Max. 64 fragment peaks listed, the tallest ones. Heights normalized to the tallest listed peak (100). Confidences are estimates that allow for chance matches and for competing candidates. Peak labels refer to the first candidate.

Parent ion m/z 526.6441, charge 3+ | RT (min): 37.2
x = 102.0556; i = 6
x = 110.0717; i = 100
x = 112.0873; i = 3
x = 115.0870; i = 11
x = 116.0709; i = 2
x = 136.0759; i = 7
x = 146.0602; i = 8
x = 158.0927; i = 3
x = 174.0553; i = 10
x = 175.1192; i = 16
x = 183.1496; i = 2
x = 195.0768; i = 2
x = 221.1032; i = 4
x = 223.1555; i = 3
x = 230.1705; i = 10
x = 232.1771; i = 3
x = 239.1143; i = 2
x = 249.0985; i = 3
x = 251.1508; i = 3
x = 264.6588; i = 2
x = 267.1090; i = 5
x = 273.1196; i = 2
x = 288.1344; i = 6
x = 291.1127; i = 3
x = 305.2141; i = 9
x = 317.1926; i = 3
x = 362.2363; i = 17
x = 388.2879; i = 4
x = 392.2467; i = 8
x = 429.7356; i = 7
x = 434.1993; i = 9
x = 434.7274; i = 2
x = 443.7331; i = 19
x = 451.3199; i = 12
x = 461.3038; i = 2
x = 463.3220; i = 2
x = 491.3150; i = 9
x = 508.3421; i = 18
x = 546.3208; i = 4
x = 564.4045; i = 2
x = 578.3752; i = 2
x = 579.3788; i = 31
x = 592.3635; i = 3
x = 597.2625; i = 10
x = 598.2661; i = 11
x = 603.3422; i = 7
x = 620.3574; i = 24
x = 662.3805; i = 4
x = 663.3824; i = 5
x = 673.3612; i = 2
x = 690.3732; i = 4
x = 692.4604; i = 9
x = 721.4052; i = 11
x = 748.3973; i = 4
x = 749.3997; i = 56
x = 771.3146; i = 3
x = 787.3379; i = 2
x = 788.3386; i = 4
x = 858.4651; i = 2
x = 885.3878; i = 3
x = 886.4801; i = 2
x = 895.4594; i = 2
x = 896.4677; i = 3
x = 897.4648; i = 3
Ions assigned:
* 451.3199 = y1 +K(tmtpro)
* 508.3421 = y2 +G
* 579.3788 = y3 +A
* 692.4604 = y4 +L
* 392.2467 = b1 +(tmtpro)-S
* 491.3150 = b2 +V
* 620.3574 = b3 +E
* 749.3997 = b4 +E
* 443.7331 = b5 2+ +H
* 434.7274 = b5-H2O 2+
* 463.3220 = a2
* 592.3635 = a3
* 721.4052 = a4
* 223.1555 = internal-HL-CO
* 239.1143 = internal-EH-CO
* 249.0985 = internal-EH-H2O
* 251.1508 = internal-HL
* 267.1090 = internal-EH
* 102.0556 = immonium E
* 110.0717 = immonium H
* 305.2141 = cleaved tag
Sequence: (tmtpro)-SVEEHLAGK(tmtpro)
ID confidence: confident, 99%
Mods: a TMTpro tag on the N-terminus and a TMTpro tag on K9
Explained intensity: 61%
Cleavages seen: 8 of 8
Observed mass: 1576.910 Da

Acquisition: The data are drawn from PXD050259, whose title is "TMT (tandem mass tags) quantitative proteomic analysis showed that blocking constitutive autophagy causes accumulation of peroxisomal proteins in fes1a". Sample: Arabidopsis thaliana. Recorded for this sample: material: seedlings; medium: MS solid medium. Proteins were subjected to digestion with trypsin. Note that the data were acquired on Q Exactive HF with HCD fragmentation.